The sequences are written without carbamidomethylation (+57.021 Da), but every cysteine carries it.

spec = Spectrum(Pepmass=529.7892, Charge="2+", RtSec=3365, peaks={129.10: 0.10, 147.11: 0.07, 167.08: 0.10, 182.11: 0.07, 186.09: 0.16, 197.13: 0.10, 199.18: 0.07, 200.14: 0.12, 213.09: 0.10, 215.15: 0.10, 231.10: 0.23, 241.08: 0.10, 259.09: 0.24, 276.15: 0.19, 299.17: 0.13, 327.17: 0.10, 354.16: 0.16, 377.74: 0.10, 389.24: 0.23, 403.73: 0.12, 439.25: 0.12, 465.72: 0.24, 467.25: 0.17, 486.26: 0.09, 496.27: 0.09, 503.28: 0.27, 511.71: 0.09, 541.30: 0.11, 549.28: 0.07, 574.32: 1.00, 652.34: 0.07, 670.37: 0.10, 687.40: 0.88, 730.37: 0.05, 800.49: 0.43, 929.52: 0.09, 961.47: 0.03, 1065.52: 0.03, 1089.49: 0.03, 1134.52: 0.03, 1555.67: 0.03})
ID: EEIIANLEK
Estimated confidence: very high
Modified residues: none | Molecular formula: C46H79N11O17 | Calculated monoisotopic mass: 1057.5655 Da | Precursor error: -1.6 ppm | Intensity explained: 68% | Backbone bonds with an ion: 8 of 8 | Taxon: Arabidopsis thaliana | Measured neutral mass: 1057.564 Da | Residues whose order the peaks leave open: none
Fragment ions: 574.32 (y5+), 687.40 (y6+), 800.49 (y7+), 503.28 (y4+), 259.09 (b2+), 389.24 (y3+), 276.15 (y2+), 467.25 (b4-H2O+), 186.09 (int. AN), 354.16 (b3-H2O+), 299.17 (int. IAN), 129.10 (y1-H2O+), 241.08 (b2-H2O+), 670.37 (y6-NH3+), 486.26 (y4-NH3+), 929.52 (y8+), 147.11 (y1+), 652.34 (b6-H2O+)

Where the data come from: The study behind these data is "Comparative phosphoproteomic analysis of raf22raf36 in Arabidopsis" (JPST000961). The biological material was derived from Arabidopsis thaliana. Proteins were digested with trypsin. Recorded on TripleTOF 5600.